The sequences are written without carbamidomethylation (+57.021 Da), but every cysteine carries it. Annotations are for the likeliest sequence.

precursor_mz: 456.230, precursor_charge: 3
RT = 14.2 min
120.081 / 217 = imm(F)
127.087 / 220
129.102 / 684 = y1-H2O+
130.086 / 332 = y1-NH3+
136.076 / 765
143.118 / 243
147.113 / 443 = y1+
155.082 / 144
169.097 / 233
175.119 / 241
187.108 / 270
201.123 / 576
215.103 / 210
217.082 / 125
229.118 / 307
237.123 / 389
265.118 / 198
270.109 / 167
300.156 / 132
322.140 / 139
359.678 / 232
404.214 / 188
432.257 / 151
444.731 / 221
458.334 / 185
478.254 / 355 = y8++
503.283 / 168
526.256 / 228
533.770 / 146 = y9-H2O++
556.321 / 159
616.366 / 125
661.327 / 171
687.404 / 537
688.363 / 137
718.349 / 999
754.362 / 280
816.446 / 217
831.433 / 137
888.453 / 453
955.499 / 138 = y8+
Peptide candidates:
  NPAEPEFHQAVK (60%)
Neutral mass: 1365.668 Da

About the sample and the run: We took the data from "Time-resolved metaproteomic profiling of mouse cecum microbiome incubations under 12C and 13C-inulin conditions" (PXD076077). The protease used was trypsin. Peptides were fragmented with HCD and the spectra were recorded on Orbitrap Fusion.